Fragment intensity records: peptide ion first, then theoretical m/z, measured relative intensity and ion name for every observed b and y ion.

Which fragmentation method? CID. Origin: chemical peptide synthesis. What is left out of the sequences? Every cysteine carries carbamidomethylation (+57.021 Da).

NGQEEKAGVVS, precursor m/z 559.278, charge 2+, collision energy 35
172.072	2	b2
205.118	111	y2
280.674	1	y6(2+)
300.130	45	b3
304.187	4	y3
345.195	3	y7(2+)
361.208	7	y4
379.177	2	b7(2+)
407.688	11	b8(2+)
409.716	1	y8(2+)
429.173	44	b4
432.245	19	y5
457.222	262	b9(2+)
473.746	59	y9(2+)
502.256	37	y10(2+)
506.757	999	b10(2+)
686.310	34	b6
689.383	50	y7
757.348	24	b7
814.369	115	b8
818.425	107	y8
913.437	516	b9
946.484	22	y9
1003.505	1	y10
1012.506	15	b10

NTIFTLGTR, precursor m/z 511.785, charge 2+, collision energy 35
175.119	21	y1
216.098	225	b2
274.164	2	y5(2+)
276.167	49	y2
329.182	292	b3
333.188	201	y3
404.240	35	y7(2+)
446.272	104	y4
454.764	38	y8(2+)
476.250	87	b4
547.320	193	y5
577.298	32	b5
690.382	64	b6
694.388	999	y6
747.404	18	b7
807.472	444	y7
848.451	14	b8
908.520	3	y8

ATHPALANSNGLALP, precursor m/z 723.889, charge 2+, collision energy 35
229.155	13	y2
300.192	5	y3
310.151	5	b3
407.204	5	b4
413.276	6	y4
470.297	4	y5
478.241	10	b5
489.244	7	b10(2+)
517.754	3	b11(2+)
574.296	25	b12(2+)
584.340	11	y6
591.325	35	b6
609.815	270	b13(2+)
662.362	24	b7
666.357	999	b14(2+)
671.372	48	y7
688.370	40	y14(2+)
776.405	15	b8
785.415	8	y8
856.452	16	y9
863.437	6	b9
969.536	4	y10
977.480	6	b10
1034.501	7	b11
1040.573	1	y11
1137.626	5	y12
1147.585	32	b12
1218.623	79	b13
1274.685	1	y13
1331.707	37	b14

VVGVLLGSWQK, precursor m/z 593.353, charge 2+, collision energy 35
199.144	117	b2
256.166	127	b3
275.171	27	y2
303.156	2	y5(2+)
355.234	196	b4
416.240	12	y7(2+)
461.251	117	y3
465.774	7	y8(2+)
468.318	261	b5
494.285	62	y9(2+)
543.819	28	y10(2+)
548.283	246	y4
581.402	582	b6
605.304	999	y5
638.424	169	b7
718.388	494	y6
725.456	65	b8
831.472	708	y7
911.535	47	b9
930.541	38	y8
987.562	624	y9
1039.594	175	b10
1086.631	12	y10